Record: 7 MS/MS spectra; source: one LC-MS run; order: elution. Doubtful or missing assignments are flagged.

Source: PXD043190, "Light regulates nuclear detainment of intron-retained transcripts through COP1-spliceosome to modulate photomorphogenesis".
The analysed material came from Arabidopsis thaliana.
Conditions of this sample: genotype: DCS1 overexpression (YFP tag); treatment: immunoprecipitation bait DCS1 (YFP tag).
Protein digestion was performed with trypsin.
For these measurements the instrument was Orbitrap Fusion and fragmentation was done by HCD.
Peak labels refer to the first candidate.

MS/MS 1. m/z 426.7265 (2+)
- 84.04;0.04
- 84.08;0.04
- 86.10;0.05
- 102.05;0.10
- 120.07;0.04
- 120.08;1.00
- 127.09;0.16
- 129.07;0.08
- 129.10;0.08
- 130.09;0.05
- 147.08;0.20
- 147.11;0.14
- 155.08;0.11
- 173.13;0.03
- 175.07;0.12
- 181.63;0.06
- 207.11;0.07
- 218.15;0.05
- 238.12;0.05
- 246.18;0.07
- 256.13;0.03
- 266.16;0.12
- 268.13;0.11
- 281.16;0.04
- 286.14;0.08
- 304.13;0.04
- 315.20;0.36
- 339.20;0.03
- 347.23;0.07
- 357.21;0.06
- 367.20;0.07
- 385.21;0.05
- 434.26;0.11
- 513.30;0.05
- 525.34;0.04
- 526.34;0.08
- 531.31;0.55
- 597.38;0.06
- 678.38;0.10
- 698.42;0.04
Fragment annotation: y1 +K 147.11, y2 +V 246.18, y3 +T 347.23, y4 +S 434.26, y5 +P 531.31, y5²⁺ 266.16, y6 +F 678.38, b2 +SS 175.07, y1-H2O 129.10, y1-NH3 130.09, y5-H2O 513.30, b3-H2O 304.13, a2 147.08, internal PST-H2O 268.13, internal PST 286.14, internal PSTV 385.21, imm K-NH3 84.08, imm F 120.08
Likeliest peptide: SSFPSTVK (99%)
Formula: C38H61N9O13
Explained intensity: 64%

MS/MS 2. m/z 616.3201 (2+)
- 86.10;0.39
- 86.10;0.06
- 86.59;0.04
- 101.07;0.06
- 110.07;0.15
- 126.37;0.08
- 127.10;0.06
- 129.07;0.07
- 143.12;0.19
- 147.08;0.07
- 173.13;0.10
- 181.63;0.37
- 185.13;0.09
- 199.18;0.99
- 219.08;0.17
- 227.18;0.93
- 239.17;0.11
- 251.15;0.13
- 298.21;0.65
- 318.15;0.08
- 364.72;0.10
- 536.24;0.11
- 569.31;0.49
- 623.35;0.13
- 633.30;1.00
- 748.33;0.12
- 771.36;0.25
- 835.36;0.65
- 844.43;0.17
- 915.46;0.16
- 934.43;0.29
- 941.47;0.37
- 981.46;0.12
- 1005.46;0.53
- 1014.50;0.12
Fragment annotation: y5 633.30, y6 +D 748.33, y7 +S 835.36, y8 +V 934.43, y9 +A 1005.46, b2 +LL 227.18, b3 +A 298.21, y5-CH4SO 569.31, y7-CH4SO 771.36, y9-CH4SO 941.47, a2 199.18, imm L/I 86.10, imm Q 101.07
Likeliest peptide: LLAVSDPNQM(ox)K (99%)
Formula: C52H90N14O18S
Explained intensity: 72%

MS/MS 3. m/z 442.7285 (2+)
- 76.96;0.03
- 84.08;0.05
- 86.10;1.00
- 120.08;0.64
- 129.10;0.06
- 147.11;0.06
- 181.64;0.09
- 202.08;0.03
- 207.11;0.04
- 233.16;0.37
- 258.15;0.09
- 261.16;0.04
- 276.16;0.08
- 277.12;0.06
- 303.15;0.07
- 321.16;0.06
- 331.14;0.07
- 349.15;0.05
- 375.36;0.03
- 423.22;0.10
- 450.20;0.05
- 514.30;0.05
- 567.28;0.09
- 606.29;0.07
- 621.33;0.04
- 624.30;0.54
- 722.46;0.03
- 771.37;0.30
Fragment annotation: y1 +K 147.11, y2 +E 276.16, y3 +F 423.22, y5 +GS 567.28, y6 +G 624.30, y7 +F 771.37, b2 +IF 261.16, y1-H2O 129.10, y2-H2O 258.15, y6-H2O 606.29, a2 233.16, internal GGS 202.08, internal FE 277.12, internal FGGS 349.15, imm K-NH3 84.08, imm L/I 86.10, imm F 120.08
Likeliest peptide: IFGGSFEK (99%)
Formula: C42H61N9O12
Explained intensity: 87%

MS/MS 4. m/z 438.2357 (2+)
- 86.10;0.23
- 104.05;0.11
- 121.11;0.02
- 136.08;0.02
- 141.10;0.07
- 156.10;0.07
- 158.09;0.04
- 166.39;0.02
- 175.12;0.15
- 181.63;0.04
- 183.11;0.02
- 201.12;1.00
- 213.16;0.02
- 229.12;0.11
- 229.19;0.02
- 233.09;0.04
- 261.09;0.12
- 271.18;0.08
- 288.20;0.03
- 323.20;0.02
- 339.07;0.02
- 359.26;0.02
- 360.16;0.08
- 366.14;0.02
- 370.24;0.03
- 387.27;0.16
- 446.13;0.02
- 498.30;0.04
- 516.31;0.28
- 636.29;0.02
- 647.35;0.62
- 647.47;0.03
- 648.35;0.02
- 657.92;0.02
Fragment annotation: y1 +R 175.12, y2 +L 288.20, y3 +V 387.27, y4 +E 516.31, y5 +M 647.35, b2 +DI 229.12, b3 +M 360.16, y1-NH3 158.09, y2-NH3 271.18, y3-NH3 370.24, y4-H2O 498.30, a2 201.12, internal VL 213.16, internal ME-CO 233.09, internal ME 261.09, imm L/I 86.10, imm M 104.05
Likeliest peptide: DIMEVLR (98%)
Formula: C37H66N10O12S
Explained intensity: 87%

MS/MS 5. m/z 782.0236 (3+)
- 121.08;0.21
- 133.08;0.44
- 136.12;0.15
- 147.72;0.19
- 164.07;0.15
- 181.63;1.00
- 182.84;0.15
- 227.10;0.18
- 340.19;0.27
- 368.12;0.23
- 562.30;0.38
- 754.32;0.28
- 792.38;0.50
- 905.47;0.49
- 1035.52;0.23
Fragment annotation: y6 562.30, y8 +TE 792.38, y9 +L 905.47, b3 +M(ox)GY 368.12, b7 754.32
Likeliest peptide: M(ox)GYASDLLAENEELTEGSAATR (60%)

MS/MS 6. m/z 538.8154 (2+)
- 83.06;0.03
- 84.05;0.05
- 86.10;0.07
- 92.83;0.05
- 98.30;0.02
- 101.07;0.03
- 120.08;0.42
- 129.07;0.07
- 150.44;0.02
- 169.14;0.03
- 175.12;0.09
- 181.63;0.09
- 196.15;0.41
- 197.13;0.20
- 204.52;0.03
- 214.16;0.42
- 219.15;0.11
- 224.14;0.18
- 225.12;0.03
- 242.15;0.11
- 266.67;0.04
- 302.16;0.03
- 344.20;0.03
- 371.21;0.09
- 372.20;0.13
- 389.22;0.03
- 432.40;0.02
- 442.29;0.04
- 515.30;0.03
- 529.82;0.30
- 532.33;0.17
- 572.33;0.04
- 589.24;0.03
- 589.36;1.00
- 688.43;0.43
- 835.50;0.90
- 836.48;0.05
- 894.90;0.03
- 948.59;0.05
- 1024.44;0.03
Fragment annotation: y1 +R 175.12, y4 +PFL 532.33, y4²⁺ 266.67, y5 +G 589.36, y6 +V 688.43, y7 +F 835.50, y8 +I 948.59, b2 +QI 242.15, b3 +F 389.22, y4-NH3 515.30, y5-NH3 572.33, b2-H2O 224.14, b2-NH3 225.12, b3-H2O 371.21, b3-NH3 372.20, a1 101.07, a2 214.16, prec-H2O²⁺ 529.82, imm Q-NH3 84.05, imm L/I 86.10, imm F 120.08
Likeliest peptide: QIFVGPFLR (99%)
Formula: C53H81N13O11
Explained intensity: 78%

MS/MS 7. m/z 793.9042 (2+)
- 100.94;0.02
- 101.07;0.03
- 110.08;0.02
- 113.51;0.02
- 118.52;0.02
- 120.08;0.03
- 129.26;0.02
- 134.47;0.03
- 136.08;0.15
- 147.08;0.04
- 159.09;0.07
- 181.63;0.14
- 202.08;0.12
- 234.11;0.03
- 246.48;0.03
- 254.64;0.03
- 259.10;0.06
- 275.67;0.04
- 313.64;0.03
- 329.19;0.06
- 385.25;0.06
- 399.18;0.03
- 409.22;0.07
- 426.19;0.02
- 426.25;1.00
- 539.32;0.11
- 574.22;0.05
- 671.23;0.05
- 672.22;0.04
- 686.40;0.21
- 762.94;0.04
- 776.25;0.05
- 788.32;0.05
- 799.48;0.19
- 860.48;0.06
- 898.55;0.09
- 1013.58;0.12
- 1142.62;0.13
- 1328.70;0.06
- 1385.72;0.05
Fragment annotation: y3 +PGR 329.19, y4 +P 426.25, y5 +I 539.32, y6 +F 686.40, y7 +I 799.48, y8 +V 898.55, y9 +D 1013.58, y10 +E 1142.62, y11 +W 1328.70, y12 +G 1385.72, b2 +NS 202.08, b3 +G 259.10, b5 +WE 574.22, b7 +DV 788.32, y4-NH3 409.22, b6-H2O 671.23, b6-NH3 672.22, imm F 120.08, imm W 159.09
Likeliest peptide: NSGWEDVIFIPPGR (99%)
Formula: C73H107N19O21
Explained intensity: 74%